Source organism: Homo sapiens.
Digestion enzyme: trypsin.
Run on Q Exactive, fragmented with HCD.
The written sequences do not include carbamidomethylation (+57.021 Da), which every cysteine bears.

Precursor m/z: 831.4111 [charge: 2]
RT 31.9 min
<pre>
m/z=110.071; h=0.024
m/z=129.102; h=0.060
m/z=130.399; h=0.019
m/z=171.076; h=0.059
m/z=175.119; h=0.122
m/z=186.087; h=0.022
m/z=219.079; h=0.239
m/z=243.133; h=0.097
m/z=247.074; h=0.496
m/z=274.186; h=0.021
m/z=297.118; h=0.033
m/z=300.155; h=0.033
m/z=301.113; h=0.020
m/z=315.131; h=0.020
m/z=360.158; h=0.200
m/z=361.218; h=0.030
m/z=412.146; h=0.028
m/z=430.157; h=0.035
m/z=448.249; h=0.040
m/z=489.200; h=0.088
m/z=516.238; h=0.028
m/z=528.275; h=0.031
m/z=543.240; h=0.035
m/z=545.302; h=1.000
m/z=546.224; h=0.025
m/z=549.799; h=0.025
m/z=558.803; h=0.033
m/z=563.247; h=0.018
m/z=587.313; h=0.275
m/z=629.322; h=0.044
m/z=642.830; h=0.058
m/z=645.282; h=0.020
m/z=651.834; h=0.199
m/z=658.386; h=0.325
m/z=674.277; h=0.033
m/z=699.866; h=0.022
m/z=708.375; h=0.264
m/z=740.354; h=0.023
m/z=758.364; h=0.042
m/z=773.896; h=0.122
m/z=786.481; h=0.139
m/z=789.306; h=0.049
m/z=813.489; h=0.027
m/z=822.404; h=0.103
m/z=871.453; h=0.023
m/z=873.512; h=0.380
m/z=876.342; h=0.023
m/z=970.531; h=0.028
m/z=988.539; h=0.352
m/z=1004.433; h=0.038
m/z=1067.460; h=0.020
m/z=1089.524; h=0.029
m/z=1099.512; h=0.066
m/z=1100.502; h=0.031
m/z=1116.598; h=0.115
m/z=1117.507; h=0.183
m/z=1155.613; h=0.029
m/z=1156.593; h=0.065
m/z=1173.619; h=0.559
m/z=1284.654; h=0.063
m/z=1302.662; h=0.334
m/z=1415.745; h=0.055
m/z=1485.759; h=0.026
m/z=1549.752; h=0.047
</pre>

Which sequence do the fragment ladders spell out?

The precursor's neutral mass is 1660.808 Da, given m/z 831.4111 and charge 2+.

y-ion ladder, read starting at the C-terminus, from H2O plus a proton (19.018):
y1 175.119: +156.101 = R
y2 274.186: +99.067 = V
y3 361.218: +87.032 = S
y4 448.249: +87.031 = S
y5 545.302: +97.053 = P
y6 658.386: +113.084 = L/I
y7 786.481: +128.095 = K
y8 873.512: +87.031 = S
y9 988.539: +115.027 = D
y10 1116.598: +128.059 = Q
y11 1173.619: +57.021 = G
y12 1302.662: +129.043 = E
y13 1415.745: +113.083 = L/I
Subtract the last y ion from the whole peptide (MH+): 246.07 = possibly D + M

b series, reading in from the N-terminus, initial value a proton (1.007):
b2 247.074: +246.067 = possibly D + M
b3 360.158: +113.084 = L/I
b4 489.200: +129.042 = E
b5 546.224: +57.024 = G
b6 674.277: +128.053 = Q
b7 789.306: +115.029 = D
b8 876.342: +87.036 = S
b9 1004.433: +128.091 = K
b10 1117.507: +113.074 = L/I

Partial sequence: <gap 246.067>LEGQDSKLPSSVR. Leu and Ile weigh the same, so both are written L.

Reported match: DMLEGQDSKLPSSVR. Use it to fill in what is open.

DM weighs 246.067, for the gap of 246.067.
The whole peptide comes to 1660.809 Da, against 1660.808 measured.

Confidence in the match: high
Marked peaks:
175.119 → y1
274.186 → y2
361.218 → y3
448.249 → y4
545.302 → y5
658.386 → y6
786.481 → y7
873.512 → y8
988.539 → y9
1116.598 → y10
558.803 → y10^2
1173.619 → y11
587.313 → y11^2
1302.662 → y12
651.834 → y12^2
1415.745 → y13
708.375 → y13^2
773.896 → y14^2
247.074 → b2
360.158 → b3
489.200 → b4
546.224 → b5
674.277 → b6
789.306 → b7
876.342 → b8
1004.433 → b9
1117.507 → b10
528.275 → y5-NH3
970.531 → y9-H2O
549.799 → y10-H2O^2
1155.613 → y11-H2O
1156.593 → y11-NH3
1284.654 → y12-H2O
642.830 → y12-H2O^2
699.866 → y13-NH3^2
1099.512 → b10-H2O
219.079 → a2
1089.524 → a10
822.404 → precursor-H2O^2
186.087 → internal-GQ
243.133 → internal-LE
297.118 → internal-EGQ-H2O
300.155 → internal-LEG
301.113 → internal-GQD
315.131 → internal-EGQ
430.157 → internal-EGQD